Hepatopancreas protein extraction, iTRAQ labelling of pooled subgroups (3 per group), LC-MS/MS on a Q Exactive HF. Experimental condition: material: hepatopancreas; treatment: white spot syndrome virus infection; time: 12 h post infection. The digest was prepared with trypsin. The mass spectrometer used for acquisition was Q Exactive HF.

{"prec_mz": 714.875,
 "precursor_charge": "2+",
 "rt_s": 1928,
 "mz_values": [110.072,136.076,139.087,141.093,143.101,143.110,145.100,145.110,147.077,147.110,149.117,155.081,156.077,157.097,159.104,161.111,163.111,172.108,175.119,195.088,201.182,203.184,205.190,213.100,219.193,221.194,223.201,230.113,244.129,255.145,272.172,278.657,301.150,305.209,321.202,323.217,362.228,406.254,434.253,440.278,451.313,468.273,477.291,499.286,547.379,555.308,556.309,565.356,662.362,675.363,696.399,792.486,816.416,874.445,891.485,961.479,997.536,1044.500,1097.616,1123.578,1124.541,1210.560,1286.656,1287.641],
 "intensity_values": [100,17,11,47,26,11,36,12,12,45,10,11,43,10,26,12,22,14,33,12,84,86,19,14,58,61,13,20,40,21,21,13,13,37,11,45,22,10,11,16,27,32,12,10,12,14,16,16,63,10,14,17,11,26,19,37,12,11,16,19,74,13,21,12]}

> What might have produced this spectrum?
[iTRAQ8plex]-YSPDGGYIPR
Confidence: very high
Other candidates: none

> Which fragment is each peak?
  136.076 imm(Y)
  175.119 y1
  255.145 y2-17
  272.172 y2
  440.278 a1
  468.273 b1
  555.308 b2
  662.362 y6
  874.445 y8
  961.479 y9
  1044.500 b7

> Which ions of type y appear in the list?
y1, y2, y6, y8 and y9.

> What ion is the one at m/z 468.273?
The identity of the m/z 468.273 peak is b1: the first residue (Y), charge 1+.